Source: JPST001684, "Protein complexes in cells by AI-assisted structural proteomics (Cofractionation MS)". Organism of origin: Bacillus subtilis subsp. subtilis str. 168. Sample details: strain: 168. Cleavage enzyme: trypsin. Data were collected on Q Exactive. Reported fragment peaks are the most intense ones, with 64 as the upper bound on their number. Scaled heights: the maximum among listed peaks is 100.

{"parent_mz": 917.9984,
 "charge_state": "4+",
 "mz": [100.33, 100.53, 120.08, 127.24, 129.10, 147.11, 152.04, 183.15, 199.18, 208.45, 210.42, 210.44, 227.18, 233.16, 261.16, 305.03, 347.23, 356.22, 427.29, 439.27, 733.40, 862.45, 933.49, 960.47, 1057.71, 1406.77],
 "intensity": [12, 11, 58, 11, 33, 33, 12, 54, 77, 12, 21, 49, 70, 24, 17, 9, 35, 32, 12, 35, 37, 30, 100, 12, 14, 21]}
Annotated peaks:
147.11	y1 +K
347.23	y3 +SI
733.40	y7
862.45	y8 +E
933.49	y9 +A
227.18	b2 +LL
356.22	b3 +E
1406.77	b13
129.10	y1-H2O
199.18	a2
439.27	int. VKPN
120.08	Imm-F
Candidates:
* LLEVDLDAVKPNVPSLM[+15.9949]TPIVFTNLAEGETVSIK (confidence 60%)
* other (confidence 40%)